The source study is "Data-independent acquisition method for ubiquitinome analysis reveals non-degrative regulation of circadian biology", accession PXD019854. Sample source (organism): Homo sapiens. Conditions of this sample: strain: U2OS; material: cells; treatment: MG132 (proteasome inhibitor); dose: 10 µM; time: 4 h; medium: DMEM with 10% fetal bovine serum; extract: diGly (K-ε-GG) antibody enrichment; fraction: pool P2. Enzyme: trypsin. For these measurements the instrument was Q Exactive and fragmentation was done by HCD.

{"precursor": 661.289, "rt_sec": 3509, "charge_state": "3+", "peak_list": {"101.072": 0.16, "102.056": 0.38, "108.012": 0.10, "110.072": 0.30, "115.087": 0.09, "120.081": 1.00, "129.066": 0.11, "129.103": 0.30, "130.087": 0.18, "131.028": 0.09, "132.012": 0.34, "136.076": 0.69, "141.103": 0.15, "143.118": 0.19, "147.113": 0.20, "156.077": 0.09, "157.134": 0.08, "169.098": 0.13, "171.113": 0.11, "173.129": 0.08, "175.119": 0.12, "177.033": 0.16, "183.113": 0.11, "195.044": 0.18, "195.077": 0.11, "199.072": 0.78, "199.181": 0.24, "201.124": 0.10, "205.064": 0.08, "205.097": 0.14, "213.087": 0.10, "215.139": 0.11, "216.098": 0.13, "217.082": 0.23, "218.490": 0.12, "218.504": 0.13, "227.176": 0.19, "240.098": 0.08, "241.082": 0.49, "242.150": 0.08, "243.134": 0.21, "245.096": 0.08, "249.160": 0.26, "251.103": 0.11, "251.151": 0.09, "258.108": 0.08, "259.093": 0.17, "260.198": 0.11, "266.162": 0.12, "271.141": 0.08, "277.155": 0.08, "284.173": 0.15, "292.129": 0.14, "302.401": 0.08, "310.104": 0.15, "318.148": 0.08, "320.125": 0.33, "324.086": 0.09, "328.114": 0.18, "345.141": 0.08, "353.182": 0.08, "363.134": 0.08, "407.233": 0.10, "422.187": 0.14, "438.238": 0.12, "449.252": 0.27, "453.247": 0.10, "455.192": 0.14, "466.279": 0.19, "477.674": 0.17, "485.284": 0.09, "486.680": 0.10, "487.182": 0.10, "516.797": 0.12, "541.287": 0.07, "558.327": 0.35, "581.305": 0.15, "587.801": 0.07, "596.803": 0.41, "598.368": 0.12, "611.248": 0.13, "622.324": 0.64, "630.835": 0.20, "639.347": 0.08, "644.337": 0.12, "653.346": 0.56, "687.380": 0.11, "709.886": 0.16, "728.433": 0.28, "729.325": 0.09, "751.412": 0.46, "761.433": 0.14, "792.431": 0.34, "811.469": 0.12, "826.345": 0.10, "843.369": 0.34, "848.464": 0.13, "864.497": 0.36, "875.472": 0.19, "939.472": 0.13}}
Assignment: FGDYQC[Carbamidomethyl]NSAM[Oxidation]GISQM[Oxidation]LK
Confidence in the match: very strong
PTMs: carbamidomethylation on C6, oxidation on M10 and oxidation on M15
Calculated mass: 1980.8380 Da
Explained intensity: 30%
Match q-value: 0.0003
Source protein: Arginine--tRNA ligase, cytoplasmic (RARS1, P54136)
Taxon: Homo sapiens
Peak identities: [(147.11, "y1"), (260.20, "y2"), (407.23, "y3"), (622.32, "y5"), (792.43, "y7"), (939.47, "y8"), (205.10, "b2"), (320.13, "b3"), (611.25, "b5"), (129.10, "y1-18"), (130.09, "y1-17"), (558.33, "y5-64"), (728.43, "y7-64"), (875.47, "y8-64"), (292.13, "a3"), (318.15, "internal-M[Oxidation]GI"), (363.13, "internal-SQM[Oxidation]"), (101.07, "Imm-Q"), (120.08, "Imm-F"), (136.08, "Imm-Y")]